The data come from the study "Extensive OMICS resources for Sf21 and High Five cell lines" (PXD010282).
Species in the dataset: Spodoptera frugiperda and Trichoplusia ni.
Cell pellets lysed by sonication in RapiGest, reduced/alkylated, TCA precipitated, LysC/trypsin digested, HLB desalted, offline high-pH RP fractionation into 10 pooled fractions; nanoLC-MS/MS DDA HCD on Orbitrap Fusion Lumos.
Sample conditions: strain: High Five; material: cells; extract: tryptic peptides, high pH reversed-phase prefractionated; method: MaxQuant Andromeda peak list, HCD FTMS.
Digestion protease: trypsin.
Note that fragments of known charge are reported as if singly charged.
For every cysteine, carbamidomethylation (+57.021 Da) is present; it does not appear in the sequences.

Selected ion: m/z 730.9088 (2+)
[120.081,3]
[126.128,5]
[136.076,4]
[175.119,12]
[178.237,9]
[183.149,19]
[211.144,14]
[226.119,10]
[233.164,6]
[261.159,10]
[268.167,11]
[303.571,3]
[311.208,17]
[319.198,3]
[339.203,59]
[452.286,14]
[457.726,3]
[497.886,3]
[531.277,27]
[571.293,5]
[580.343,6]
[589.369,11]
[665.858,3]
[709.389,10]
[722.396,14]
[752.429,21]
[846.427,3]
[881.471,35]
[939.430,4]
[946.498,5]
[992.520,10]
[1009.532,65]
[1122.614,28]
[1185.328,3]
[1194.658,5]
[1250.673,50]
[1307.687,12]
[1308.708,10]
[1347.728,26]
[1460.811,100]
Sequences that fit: not identified